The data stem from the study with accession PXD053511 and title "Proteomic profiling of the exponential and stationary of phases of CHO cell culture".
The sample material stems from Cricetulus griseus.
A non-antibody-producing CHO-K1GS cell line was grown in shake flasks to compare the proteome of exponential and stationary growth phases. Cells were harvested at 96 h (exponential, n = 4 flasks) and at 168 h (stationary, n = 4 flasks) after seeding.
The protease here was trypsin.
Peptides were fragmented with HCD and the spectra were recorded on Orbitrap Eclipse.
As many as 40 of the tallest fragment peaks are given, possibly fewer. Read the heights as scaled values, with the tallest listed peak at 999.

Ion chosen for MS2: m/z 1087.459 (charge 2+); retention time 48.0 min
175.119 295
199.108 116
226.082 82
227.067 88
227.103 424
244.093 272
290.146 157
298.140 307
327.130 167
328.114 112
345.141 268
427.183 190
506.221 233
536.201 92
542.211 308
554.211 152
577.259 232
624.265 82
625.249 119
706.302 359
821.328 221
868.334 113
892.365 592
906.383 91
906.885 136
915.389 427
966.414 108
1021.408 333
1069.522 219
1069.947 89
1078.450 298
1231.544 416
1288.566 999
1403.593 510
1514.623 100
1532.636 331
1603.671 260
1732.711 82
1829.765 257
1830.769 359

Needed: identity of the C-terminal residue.
Arginine, symbol R.

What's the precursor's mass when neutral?
In daltons, 2172.903, from (m/z − 1.00728) × 2.

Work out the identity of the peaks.
  175.12 y1
  290.15 y2
  506.22 y4
  577.26 y5
  706.30 y6
  821.33 y7
  892.37 y8
  1021.41 y9
  1231.54 y11
  1288.57 y12
  1403.59 y13
  1532.64 y14
  1603.67 y15
  1732.71 y16
  1829.77 y17
  915.39 y17^2
  244.09 b2
  345.14 b3
  1514.62 y14-H2O
  906.38 y17-H2O^2
  226.08 b2-H2O
  227.07 b2-NH3
  327.13 b3-H2O
  328.11 b3-NH3
  554.21 b5-NH3
  624.27 b6-H2O
  625.25 b6-NH3
  868.33 b8-H2O
  1078.45 precursor-H2O^2
  199.11 internal-TP
  227.10 internal-PE
  298.14 internal-PEA
  427.18 internal-PEAE
  542.21 internal-PEAED
  906.89 y17-H2O^2 M+1
  1830.77 y17 M+1

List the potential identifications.
- QDTPEAEDGPLEADEASEDR	99%